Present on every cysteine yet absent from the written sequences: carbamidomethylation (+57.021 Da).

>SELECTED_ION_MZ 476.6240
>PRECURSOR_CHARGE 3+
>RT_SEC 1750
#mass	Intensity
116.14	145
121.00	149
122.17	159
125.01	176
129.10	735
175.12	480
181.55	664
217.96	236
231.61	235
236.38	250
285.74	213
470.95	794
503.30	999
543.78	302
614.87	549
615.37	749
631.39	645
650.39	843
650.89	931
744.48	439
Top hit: KAIEELLKEAKR - 99%
Error: -0.4 ppm; Matched intensity: 66%; Cleavages seen: 6 of 11; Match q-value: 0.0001; Neutral mass: 1426.850 Da; Order not fixed by the main ion series: I3-L6, E9-K11
Marked peaks: y(1) 175.12; y(4) 503.30; y(5) 631.39; y(6) 744.48; y(10)^2+ 614.87; y(11)^2+ 650.39; precursor-NH3^3+ 470.95; y(10)^2+ isotope 615.37; y(11)^2+ isotope 650.89

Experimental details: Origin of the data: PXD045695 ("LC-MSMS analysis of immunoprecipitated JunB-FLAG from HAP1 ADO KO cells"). The sample was prepared from Homo sapiens. The study asks whether N-terminal cysteine proteins are acetylated by NatA or oxidised by the oxygen-sensing enzyme ADO. Here, FLAG-tagged JunB was immunoprecipitated from ADO knockout HAP1 cells treated with control siRNA or siRNA against NAA10 or NAA20, with two biological replicates each. The JunB N-terminal acetylation status was then determined by LC-MS/MS. Proteins were digested with trypsin. The instrument was Orbitrap Eclipse, and the fragmentation method was HCD.